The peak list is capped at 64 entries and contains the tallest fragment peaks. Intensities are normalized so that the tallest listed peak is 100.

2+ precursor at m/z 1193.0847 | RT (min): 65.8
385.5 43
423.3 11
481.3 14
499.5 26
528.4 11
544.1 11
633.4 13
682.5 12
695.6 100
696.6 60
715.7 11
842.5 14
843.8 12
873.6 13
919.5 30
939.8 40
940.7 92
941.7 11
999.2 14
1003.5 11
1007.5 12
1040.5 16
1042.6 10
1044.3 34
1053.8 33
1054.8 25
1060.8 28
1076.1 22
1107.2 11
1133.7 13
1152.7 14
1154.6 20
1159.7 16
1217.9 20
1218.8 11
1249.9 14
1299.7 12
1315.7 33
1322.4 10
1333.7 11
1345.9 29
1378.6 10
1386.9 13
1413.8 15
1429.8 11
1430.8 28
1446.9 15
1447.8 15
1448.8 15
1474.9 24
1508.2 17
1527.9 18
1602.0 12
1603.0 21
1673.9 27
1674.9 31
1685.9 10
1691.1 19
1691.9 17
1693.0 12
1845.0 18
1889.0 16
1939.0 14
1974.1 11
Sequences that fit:
#1 IWNQGNAQEQYNPFPVNPLR, strong, 90%
PTMs: none | Formula: C108H157N31O31 | Intensity explained: 33% | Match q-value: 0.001 | Organism: Drosophila melanogaster
Assignments: y3 +PLR = 385.5, y4 +N = 499.5, y6 +PV = 695.6, y7 +F = 842.5, y8 +P = 939.8, y9 +N = 1053.8, y13 = 1602.0, b12 = 1446.9, b10-NH3 = 1152.7, b11-NH3 = 1315.7, b12-NH3 = 1429.8, b14-NH3 = 1673.9, y9 isotope = 1054.8, b12 isotope = 1447.8, b14-NH3 isotope = 1674.9

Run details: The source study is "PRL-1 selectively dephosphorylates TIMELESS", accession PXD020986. Sample origin: Drosophila melanogaster. Experimental condition: strain: S2; material: cells, immunoprecipitated gel band. Proteins were proteolysed with trypsin. Instrument: LTQ Orbitrap Elite; fragmentation: CID. Expect fragment mass errors of up to 0.5 m/z.